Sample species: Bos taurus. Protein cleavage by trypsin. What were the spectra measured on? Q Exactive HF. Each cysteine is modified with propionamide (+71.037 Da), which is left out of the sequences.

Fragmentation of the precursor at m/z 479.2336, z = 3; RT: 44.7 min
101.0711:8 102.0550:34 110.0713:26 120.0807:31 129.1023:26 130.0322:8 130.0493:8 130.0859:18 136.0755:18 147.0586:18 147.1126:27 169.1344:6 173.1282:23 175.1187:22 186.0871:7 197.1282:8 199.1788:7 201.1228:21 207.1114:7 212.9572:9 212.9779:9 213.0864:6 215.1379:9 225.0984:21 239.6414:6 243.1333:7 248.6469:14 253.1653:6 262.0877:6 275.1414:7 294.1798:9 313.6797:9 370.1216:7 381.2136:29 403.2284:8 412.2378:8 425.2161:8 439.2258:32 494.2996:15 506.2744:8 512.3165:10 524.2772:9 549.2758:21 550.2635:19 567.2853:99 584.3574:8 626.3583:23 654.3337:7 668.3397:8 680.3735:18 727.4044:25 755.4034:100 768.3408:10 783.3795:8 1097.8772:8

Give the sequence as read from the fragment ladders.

Neutral mass 1434.679 Da (precursor m/z 479.2336, 3+).

Start at 19.018 (water plus a proton) and follow the y series from the C-terminus:
y1 147.1126: +128.0948 = K
y2 294.1798: +147.0672 = F
y3 381.2136: +87.0338 = S
y4 494.2996: +113.0860 = L/I
y5 668.3397: +174.0401 = C(+71.04)
y6 783.3795: +115.0398 = D
Remaining mass between the last y ion and MH+: 652.31 = a gap of unknown composition

We read the b series from the N-terminus, starting from a proton (1.007):
b ion 425.2161: +424.2088 = a gap of unknown composition
b ion 524.2772: +99.0611 = V
b ion 768.3408: +244.0636 = a gap that could be D + E

From b 524.2772, y 783.3795 and the neutral mass: 129.04 = E

These steps get as far as <gap 424.2088>VEDCLSFK, leaving the gaps open. L = Leu or Ile.

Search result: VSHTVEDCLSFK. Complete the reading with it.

424.2088 Da is VSHT, whose residues add up to 424.207.
Total: 1434.681 Da calculated, 1434.679 Da from the precursor.

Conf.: firm, 99%
Marked peaks:
m/z 102.0550: imm(E)
m/z 110.0713: imm(H)
m/z 120.0807: imm(F)
m/z 129.1023: y1-H2O
m/z 130.0859: y1-NH3
m/z 147.1126: y1
m/z 294.1798: y2
m/z 381.2136: y3
m/z 425.2161: b4
m/z 494.2996: y4
m/z 506.2744: b5-H2O
m/z 524.2772: b5
m/z 668.3397: y5
m/z 768.3408: b7
m/z 783.3795: y6